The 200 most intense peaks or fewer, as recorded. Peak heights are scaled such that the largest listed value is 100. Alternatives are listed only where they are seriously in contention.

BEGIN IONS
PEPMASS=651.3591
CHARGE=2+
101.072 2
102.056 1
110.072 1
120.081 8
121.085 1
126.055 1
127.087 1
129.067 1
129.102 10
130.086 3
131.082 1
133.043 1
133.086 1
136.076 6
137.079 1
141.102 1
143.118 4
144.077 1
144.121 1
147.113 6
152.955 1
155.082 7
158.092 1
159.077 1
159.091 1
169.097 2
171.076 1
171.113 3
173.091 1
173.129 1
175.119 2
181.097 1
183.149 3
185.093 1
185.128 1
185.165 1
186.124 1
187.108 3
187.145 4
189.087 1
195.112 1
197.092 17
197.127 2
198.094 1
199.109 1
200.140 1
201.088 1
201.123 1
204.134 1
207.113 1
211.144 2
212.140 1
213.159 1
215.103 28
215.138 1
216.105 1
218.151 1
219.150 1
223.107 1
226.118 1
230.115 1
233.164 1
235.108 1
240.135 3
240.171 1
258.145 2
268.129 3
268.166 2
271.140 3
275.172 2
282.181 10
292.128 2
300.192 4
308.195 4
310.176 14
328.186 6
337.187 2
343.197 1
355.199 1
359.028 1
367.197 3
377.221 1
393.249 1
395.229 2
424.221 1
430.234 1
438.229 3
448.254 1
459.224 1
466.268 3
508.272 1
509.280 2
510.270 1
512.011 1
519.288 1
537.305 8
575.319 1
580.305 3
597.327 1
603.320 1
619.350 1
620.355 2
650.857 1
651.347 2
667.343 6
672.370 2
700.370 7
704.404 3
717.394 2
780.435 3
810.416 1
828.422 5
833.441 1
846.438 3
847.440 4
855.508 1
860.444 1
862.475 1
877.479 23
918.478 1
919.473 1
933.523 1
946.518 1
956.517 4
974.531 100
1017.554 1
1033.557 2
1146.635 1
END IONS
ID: [+42.0106]-ATLPPLSAAYQK
Estimated confidence: 0.99
Mass error: +0.7 ppm | Bond coverage: 7 of 11 | Organism: Verticillium dahliae | Stretches of unproven order: A1-T2, P5-L6, A8-Y10
What each peak is: 101.072 (imm(Q)), 129.102 (y1-H2O), 130.086 (y1-NH3), 131.082 (int(SA-CO)), 136.076 (imm(Y)), 137.079 (imm(Y) isotope), 147.113 (y1), 159.077 (int(SA)), 173.129 (int(LS-CO)), 183.149 (int(LP-CO)), 187.108 (a2), 187.145 (int(TL-CO)), 195.112 (int(PP)), 197.092 (b2-H2O), 197.127 (int(TL-H2O)), 198.094 (b2-H2O isotope), 201.123 (int(LS)), 207.113 (int(AY-CO)), 211.144 (int(LP)), 215.103 (b2), 215.138 (int(TL)), 216.105 (b2 isotope), 230.115 (int(SAA)), 235.108 (int(AY)), 258.145 (y2-NH3), 275.172 (y2), 292.128 (int(YQ)), 300.192 (a3), 308.195 (int(LPP)), 310.176 (b3-H2O), 328.186 (b3), 343.197 (int(LSAA)), 395.229 (int(PPLS)), 430.234 (y8-H2O 2+), 466.268 (int(PPLSA)), 537.305 (int(PPLSAA)), 580.305 (y5), 667.343 (y6), 704.404 (b7-H2O), 860.444 (y8-NH3), 877.479 (y8), 956.517 (y9-H2O), 974.531 (y9)

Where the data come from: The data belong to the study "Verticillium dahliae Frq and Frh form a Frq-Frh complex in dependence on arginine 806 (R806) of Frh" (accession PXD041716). organism=Verticillium dahliae JR2. Proteolytic enzyme: trypsin. Run on Q Exactive HF. These are deconvoluted peaks, so an ion of higher charge, the precursor included, can appear at its 1+ m/z.